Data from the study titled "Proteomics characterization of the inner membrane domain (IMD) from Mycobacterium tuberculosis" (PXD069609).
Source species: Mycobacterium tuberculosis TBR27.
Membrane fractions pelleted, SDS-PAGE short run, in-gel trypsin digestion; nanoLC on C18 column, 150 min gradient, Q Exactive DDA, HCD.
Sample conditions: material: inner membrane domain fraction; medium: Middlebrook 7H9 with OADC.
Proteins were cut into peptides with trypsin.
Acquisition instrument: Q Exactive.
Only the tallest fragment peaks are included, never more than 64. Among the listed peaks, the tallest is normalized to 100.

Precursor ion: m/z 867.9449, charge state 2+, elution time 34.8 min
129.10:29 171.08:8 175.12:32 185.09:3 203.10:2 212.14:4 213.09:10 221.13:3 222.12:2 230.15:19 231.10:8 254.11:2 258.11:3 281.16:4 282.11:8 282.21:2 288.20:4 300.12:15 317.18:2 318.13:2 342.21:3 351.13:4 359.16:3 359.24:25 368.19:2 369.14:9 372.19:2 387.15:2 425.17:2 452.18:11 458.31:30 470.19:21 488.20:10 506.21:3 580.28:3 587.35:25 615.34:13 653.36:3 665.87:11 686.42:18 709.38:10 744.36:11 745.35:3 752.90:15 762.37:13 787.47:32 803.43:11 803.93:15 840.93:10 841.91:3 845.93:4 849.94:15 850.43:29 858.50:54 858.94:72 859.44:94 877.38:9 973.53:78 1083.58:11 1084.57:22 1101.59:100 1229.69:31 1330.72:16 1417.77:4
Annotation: y1+ +R (175.12); y2+ +I (288.20); y3+ +A (359.24); y4+ +V (458.31); y5+ +E (587.35); y6+ +V (686.42); y7+ +T (787.47); y8+ +A (858.50); y9+ +D (973.53); y10+ +Q (1101.59); y11+ +K (1229.69); y11++ (615.34); y12+ +T (1330.72); y12++ (665.87); y13+ +S (1417.77); y13++ (709.38); y14++ +S (752.90); y15++ +T (803.43); b2+ +ET (231.10); b3+ +S (318.13); b5+ +ST (506.21); b7+ +KQ (762.37); b8+ +D (877.38); y3-NH3+ (342.21); y10-H2O+ (1083.58); y10-NH3+ (1084.57); b2-H2O+ (213.09); b3-H2O+ (300.12); b4-H2O+ (387.15); b5-H2O+ (488.20); b7-H2O+ (744.36); a2+ (203.10); prec-H2O++ (858.94); prec-NH3++ (859.44); internal TK-H2O (212.14); internal TK (230.15); internal STK (317.18); internal KQD (372.19); y15++ isotope (803.93)
Peptide matches:
1. ETSSTKQDATVEVAIR (99%)
Modified residues: none; Monoisotopic mass: 1733.8796 Da; Precursor error: -2.5 ppm; Share of listed intensity explained: 82%; Cleavages seen: 15 of 15; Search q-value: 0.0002; Measured neutral mass: 1733.875 Da